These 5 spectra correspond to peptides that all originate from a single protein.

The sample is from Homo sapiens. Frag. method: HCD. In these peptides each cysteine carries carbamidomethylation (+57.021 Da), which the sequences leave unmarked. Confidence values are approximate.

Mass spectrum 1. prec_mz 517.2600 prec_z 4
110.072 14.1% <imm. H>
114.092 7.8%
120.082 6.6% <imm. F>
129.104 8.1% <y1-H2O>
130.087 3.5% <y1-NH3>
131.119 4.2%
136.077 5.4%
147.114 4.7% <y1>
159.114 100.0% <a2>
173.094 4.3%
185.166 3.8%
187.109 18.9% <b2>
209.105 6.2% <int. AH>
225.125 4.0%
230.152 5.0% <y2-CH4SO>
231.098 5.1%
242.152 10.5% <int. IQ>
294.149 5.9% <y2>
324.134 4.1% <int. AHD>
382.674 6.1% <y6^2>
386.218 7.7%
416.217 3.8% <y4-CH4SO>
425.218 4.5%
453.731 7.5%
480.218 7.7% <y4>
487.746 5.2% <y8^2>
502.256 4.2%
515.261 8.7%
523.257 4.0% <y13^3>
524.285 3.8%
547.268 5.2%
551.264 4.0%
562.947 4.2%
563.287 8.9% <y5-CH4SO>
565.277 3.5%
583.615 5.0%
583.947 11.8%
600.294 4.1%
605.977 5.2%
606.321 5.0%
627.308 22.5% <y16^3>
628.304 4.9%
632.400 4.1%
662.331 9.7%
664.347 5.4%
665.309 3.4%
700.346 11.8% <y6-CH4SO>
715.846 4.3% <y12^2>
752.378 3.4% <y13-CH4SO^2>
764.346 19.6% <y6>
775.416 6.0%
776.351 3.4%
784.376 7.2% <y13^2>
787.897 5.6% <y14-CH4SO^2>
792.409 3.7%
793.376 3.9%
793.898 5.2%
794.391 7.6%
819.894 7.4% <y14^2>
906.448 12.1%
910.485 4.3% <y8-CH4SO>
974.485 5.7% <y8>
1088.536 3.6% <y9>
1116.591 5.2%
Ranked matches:
  SVIQAHDVQNPLHFGEM[Oxidation]K [strong]

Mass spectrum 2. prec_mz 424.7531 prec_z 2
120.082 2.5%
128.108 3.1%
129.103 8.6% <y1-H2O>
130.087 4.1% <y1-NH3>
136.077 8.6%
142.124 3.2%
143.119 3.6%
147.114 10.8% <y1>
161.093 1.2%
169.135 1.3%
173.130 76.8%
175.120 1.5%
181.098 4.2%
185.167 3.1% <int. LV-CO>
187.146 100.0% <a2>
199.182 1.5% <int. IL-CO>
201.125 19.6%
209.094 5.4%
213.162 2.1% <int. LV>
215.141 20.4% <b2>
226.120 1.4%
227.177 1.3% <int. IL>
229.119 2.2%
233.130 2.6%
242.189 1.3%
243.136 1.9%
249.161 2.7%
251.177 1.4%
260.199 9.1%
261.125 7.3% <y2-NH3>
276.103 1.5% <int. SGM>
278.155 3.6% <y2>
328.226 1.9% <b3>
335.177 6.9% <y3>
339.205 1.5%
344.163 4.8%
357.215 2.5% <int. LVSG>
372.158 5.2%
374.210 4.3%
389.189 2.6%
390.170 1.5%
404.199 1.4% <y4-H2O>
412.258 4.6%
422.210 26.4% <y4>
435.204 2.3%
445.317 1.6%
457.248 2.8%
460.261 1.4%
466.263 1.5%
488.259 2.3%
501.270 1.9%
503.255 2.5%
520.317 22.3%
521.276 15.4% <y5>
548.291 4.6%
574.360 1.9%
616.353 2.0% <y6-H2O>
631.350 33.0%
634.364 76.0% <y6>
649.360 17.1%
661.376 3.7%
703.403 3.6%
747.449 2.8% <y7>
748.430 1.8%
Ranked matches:
  TILVSGMK [very strong]

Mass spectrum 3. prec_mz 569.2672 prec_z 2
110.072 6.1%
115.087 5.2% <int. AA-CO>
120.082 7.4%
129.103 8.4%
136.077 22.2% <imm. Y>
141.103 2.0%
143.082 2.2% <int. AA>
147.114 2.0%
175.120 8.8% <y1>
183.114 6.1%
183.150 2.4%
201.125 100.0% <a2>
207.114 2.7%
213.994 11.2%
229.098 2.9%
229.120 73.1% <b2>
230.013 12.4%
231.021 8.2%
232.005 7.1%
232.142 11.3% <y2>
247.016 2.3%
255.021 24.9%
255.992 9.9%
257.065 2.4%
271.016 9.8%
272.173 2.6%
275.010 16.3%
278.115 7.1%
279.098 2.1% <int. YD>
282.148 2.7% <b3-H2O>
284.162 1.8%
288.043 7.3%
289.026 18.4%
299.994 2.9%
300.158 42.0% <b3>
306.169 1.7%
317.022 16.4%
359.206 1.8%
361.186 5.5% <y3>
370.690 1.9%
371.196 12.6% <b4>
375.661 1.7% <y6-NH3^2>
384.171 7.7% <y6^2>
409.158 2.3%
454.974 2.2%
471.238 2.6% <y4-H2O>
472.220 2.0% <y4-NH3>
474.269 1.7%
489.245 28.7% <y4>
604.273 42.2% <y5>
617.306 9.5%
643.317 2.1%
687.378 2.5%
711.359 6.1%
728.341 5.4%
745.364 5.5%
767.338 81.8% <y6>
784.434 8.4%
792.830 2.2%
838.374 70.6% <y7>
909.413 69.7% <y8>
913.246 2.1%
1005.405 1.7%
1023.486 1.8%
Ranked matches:
  DLAAYDQEGR [very strong]

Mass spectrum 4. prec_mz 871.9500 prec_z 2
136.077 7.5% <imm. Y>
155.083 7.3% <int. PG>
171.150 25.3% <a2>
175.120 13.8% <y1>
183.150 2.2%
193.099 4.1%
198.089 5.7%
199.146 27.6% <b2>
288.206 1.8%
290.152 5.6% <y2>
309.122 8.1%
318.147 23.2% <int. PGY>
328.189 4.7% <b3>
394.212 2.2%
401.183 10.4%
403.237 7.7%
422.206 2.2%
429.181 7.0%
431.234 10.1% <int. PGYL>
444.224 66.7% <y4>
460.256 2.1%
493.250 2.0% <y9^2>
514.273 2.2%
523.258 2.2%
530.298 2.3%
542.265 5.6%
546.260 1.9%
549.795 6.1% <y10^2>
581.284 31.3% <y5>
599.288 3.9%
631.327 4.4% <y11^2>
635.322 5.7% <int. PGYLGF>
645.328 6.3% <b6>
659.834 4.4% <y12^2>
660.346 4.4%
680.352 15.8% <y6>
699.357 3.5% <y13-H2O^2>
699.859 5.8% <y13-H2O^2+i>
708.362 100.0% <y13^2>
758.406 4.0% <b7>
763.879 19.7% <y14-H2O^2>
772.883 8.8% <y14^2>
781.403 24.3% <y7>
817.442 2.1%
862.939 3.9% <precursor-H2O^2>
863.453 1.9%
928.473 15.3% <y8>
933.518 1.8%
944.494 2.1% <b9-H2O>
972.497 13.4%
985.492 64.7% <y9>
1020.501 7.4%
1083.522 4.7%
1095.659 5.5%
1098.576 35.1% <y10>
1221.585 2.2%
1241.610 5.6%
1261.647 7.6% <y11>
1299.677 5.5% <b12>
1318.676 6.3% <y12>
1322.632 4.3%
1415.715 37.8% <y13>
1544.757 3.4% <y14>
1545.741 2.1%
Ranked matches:
  VVEPGYLGFTVHPGDR [very strong]

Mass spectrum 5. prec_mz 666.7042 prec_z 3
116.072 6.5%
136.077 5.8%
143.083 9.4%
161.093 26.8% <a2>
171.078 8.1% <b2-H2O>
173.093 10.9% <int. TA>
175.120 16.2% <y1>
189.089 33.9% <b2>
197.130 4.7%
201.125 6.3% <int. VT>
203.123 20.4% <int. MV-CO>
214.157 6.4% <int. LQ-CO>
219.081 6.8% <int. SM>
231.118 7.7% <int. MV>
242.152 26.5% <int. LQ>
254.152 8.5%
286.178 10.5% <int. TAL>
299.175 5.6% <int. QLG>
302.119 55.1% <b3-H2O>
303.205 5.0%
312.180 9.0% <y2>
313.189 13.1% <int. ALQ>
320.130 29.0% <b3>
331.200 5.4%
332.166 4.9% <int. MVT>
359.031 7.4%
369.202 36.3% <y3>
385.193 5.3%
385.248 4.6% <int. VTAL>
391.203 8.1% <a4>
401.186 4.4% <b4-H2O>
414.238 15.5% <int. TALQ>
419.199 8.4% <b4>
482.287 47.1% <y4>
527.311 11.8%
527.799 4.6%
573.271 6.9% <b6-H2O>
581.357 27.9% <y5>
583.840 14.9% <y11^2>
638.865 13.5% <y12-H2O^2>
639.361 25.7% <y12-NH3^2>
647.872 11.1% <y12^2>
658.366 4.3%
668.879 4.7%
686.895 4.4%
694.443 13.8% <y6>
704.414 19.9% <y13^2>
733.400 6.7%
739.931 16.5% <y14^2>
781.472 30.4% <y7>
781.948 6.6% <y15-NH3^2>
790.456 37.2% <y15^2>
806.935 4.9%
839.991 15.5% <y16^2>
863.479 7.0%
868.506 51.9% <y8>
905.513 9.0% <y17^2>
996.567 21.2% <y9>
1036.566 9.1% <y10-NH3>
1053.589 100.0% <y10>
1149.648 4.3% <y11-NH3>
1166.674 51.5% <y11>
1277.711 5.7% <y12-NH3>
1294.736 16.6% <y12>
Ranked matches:
  TSMVTALQLGQSSLVLGHR [very strong]

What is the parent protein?
Nuclear pore membrane glycoprotein 210 (NUP210, Q8TEM1).